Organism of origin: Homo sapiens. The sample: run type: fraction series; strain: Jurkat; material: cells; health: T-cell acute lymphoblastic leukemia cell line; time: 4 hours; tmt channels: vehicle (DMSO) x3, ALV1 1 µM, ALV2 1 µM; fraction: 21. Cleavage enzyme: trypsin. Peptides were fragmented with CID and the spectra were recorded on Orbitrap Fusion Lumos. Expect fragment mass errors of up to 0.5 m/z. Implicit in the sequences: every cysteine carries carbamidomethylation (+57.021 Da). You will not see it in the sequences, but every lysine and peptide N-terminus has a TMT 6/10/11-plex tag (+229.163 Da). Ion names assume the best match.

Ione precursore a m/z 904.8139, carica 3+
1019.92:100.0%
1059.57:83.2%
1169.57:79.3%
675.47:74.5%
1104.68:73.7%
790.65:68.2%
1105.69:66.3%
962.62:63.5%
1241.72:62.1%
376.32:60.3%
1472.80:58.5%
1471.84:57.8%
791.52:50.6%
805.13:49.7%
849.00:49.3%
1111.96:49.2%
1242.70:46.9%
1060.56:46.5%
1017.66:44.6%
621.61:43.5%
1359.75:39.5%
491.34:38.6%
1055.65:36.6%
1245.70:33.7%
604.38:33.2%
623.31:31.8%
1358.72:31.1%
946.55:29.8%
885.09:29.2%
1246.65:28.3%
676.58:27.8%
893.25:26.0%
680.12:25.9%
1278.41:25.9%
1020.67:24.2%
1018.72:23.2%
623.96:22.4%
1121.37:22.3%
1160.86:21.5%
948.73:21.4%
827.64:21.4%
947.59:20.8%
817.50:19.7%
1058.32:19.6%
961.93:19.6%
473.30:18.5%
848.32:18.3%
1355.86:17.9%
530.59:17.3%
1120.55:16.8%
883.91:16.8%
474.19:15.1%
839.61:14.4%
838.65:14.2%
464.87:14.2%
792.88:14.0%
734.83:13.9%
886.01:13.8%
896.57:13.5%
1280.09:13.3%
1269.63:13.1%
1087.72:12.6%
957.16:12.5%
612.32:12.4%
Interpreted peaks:
- y1 +K, 376.32
- y2 +D, 491.34
- y3 +I, 604.38
- y4 +A, 675.47
- y5 +D, 790.65
- y7 +NI, 1017.66
- y8 +S, 1104.68
- y9 +H, 1241.72
- y9^2, 621.61
- y11^2 +LL, 734.83
- y12^2 +W, 827.64
- y13^2 +L, 883.91
- y14^2 +E, 948.73
- y17^2 +NTE, 1120.55
- b2 +QD, 473.30
- b5 +NTE, 817.50
- b6 +E, 946.55
- b7 +L, 1059.57
- b8 +W, 1245.70
- b9 +L, 1358.72
- b9^2, 680.12
- b10 +L, 1471.84
- b11^2 +H, 805.13
- b12^2 +S, 848.32
- b14^2 +NI, 961.93
- b15^2 +D, 1019.92
- b17^2 +AI, 1111.96
- y8-17, 1087.72
- b12-18^2, 839.61
- b13-18^2, 896.57
- y4 isotope, 676.58
- b6 isotope, 947.59
- y7 isotope, 1018.72
- b7 isotope, 1060.56
- y9 isotope, 1242.70
- b8 isotope, 1246.65
- b10 isotope, 1472.80
Proposed peptide: QDNTEELWLLHSNIDAIDK
How sure: confident, 99%
Modified residues: only the fixed ones
Share of listed intensity explained: 65%
Bonds covered: 14 of 18
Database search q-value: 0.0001
Organism: Homo sapiens
Measured neutral mass: 2711.420 Da
Residues the ladder does not order: Q1-D2, N3-E5, N13-I14